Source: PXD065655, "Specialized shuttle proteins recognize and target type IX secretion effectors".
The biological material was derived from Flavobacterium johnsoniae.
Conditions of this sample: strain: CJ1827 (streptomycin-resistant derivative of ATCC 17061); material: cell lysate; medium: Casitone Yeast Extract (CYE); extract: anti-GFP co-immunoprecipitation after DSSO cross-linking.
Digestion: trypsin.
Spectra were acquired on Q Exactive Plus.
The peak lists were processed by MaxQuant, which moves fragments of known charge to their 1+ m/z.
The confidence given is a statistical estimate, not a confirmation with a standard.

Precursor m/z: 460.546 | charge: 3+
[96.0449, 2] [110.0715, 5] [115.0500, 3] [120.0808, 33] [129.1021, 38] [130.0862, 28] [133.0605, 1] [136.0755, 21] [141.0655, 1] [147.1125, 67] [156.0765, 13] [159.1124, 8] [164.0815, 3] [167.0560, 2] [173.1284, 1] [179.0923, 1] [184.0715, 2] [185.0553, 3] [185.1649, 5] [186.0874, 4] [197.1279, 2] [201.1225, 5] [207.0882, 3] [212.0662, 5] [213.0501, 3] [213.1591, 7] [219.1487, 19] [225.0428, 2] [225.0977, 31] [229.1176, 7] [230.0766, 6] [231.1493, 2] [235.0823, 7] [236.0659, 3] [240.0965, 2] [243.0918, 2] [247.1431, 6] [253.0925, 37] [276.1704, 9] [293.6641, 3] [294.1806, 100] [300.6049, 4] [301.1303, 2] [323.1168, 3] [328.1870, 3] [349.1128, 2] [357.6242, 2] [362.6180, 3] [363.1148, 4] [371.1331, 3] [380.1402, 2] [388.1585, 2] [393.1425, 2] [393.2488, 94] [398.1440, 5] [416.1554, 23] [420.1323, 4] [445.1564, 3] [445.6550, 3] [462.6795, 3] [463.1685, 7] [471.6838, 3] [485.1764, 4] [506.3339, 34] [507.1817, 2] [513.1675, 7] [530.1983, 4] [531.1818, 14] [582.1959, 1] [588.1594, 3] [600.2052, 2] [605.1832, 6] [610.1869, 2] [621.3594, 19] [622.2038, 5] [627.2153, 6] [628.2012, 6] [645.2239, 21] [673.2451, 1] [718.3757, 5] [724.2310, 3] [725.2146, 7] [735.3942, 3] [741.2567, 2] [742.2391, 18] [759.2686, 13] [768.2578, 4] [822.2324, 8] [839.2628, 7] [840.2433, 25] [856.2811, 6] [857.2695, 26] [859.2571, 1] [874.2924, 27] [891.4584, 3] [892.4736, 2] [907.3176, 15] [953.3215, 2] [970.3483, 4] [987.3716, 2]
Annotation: y1+ +K at 147.1125 | y2+ +F at 294.1806 | y3+ +V at 393.2488 | y3++ at 197.1279 | y4+ +I at 506.3339 | y5+ +D at 621.3594 | b2+ +DH at 253.0925 | b3+ +Y at 416.1554 | b4+ +N[Deamidated] at 531.1818 | b5+ +N at 645.2239 | b5++ at 323.1168 | b6+ +N at 759.2686 | b6++ at 380.1402 | b7+ +D at 874.2924 | b8+ +I at 987.3716 | y1-H2O+ at 129.1021 | y1-NH3+ at 130.0862 | y2-H2O+ at 276.1704 | y6-NH3+ at 718.3757 | b2-H2O+ at 235.0823 | b3-H2O+ at 398.1440 | b4-H2O+ at 513.1675 | b5-H2O+ at 627.2153 | b5-NH3+ at 628.2012 | b6-H2O+ at 741.2567 | b6-NH3+ at 742.2391 | b6-H2O++ at 371.1331 | b7-H2O+ at 856.2811 | b7-NH3+ at 857.2695 | b8-NH3+ at 970.3483 | a2+ at 225.0977 | a3+ at 388.1585 | int(IV-CO) at 185.1649 | int(DI-CO) at 201.1225 | int(IV) at 213.1591 | int(VF-CO) at 219.1487 | int(DI) at 229.1176 | int(N[Deamidated]N) at 230.0766 | int(VF) at 247.1431 | int(HY) at 301.1303 | int(DIV) at 328.1870 | int(YN[Deamidated]N) at 393.1425 | int(YN[Deamidated]NN) at 507.1817 | int(HYN[Deamidated]N) at 530.1983 | imm H at 110.0715 | imm F at 120.0808 | imm Y at 136.0755
Interpretation: DHYN[Deamidated]NNDIVFK
Reliability: low
Other candidates: DHYNN[Deamidated]NDIVFK (low)
Positional isomers that this scan does not fully resolve.
Protein: Conserved repeat domain protein (Fjoh_3952, A5FCV7) | Taxon: Flavobacterium johnsoniae